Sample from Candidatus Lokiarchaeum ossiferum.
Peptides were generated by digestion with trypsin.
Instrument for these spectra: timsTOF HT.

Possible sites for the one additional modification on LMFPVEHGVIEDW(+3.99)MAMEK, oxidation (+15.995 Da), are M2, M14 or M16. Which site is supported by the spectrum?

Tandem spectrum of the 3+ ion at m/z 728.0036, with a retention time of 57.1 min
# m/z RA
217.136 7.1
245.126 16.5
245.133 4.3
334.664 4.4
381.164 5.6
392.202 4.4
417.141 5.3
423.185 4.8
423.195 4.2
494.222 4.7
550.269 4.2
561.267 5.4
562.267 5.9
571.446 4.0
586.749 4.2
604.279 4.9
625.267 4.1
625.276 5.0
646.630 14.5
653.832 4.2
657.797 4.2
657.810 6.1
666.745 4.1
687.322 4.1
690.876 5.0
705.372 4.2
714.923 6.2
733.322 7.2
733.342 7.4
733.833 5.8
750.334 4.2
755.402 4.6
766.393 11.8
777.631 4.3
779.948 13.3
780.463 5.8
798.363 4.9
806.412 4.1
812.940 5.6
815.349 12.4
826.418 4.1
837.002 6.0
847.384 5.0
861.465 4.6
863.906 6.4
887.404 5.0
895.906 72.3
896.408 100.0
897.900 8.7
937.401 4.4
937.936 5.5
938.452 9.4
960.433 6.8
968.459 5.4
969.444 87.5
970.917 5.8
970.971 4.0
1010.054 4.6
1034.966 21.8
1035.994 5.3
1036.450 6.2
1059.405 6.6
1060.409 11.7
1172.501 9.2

site: M16 | peptide: LMFPVEHGVIEDW(+3.99)MAM(+15.99)EK. Take y3 at 423.195 and y4 at 494.222: this evidence fits M16 and not M14. The evidence from y6 at 815.349, y15²⁺ at 895.906 and y16²⁺ at 969.444 fits M16 and not M2.

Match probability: 85%
Assignments:
217.136,a2
245.133,b2
392.202,b3
423.195,y3
494.222,y4
561.267,y5-CH4SO
586.749,y9²⁺
625.267,y5
646.630,y16³⁺
733.322,y12²⁺
815.349,y6
847.384,y14²⁺
863.906,y15-CH4SO²⁺
887.404,y15-NH3²⁺
895.906,y15²⁺
896.408,y15²⁺ 13C
960.433,y16-H2O²⁺
969.444,y16²⁺
1034.966,y17²⁺
1059.405,y8
1172.501,y9